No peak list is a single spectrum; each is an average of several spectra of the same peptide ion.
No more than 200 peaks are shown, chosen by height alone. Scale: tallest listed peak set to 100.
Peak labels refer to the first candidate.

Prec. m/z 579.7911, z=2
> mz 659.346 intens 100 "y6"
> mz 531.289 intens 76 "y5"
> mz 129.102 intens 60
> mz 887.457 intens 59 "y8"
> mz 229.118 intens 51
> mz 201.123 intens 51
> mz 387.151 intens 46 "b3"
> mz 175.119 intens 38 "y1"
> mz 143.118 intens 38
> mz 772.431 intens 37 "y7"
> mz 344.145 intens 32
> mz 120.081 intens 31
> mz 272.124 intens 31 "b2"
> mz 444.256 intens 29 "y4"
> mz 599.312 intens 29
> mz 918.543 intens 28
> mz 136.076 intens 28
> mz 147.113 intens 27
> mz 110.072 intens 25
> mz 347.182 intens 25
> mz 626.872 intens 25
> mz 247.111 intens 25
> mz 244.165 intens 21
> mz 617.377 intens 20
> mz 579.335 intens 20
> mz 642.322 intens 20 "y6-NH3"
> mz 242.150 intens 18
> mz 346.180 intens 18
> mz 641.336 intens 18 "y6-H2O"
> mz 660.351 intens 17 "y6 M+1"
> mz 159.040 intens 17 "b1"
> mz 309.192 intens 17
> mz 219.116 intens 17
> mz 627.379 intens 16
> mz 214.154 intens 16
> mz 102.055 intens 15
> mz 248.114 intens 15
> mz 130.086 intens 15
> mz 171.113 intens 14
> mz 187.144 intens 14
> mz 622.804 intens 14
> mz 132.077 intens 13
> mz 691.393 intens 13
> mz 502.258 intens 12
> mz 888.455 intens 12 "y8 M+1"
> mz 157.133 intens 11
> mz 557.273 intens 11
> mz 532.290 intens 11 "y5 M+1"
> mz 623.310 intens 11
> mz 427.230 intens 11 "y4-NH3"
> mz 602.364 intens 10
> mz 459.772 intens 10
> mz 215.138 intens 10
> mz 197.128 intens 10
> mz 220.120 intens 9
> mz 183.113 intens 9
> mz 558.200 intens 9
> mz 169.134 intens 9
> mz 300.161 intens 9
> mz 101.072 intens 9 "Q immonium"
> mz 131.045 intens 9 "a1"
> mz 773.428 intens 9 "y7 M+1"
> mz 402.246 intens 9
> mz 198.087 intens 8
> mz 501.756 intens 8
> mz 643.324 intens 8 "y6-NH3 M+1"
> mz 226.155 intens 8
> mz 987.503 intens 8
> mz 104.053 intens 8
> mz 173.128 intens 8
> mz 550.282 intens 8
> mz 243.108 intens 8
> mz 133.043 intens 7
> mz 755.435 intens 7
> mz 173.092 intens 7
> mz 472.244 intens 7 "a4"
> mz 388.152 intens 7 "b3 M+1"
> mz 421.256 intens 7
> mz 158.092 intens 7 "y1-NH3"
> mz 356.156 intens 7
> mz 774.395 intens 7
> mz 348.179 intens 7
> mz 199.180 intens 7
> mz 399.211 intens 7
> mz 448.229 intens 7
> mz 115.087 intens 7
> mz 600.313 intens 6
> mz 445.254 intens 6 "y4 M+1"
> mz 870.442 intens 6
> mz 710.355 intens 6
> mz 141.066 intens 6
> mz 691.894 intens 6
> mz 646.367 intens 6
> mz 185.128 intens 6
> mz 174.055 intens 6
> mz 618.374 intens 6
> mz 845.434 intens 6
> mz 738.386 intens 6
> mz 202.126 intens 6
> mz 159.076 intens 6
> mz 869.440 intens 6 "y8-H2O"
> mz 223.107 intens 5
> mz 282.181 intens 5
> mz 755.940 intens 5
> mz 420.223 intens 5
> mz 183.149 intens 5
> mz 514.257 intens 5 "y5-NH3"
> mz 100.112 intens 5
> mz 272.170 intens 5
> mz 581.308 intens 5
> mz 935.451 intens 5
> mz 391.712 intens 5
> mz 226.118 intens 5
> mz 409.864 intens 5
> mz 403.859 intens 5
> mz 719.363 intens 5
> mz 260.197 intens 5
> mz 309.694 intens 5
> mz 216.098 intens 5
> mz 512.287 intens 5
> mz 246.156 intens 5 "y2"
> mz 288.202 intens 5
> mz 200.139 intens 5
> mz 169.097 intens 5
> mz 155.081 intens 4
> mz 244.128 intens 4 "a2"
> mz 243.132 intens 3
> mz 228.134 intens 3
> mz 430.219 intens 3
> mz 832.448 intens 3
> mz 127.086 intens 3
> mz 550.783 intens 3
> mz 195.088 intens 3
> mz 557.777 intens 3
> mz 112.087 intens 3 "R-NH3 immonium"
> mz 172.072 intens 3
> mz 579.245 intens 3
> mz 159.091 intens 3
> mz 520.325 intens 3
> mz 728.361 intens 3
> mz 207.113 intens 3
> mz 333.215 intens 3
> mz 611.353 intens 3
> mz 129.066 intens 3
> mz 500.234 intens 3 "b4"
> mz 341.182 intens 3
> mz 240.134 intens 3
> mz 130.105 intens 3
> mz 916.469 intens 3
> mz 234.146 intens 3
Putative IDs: {"(+43.01)-DIDIQSPTAR": "high"}
Mods: carbamylation on the N-terminus; Share of listed intensity explained: 32%; Cleavages seen: 8 of 9; From protein: Elongation factor P-like protein (yeiP, P0A6N8); Protein's organism: Escherichia coli; Order not fixed by the main ion series: P7-T8

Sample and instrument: The sample was prepared from Escherichia coli. Fragmentation method: HCD.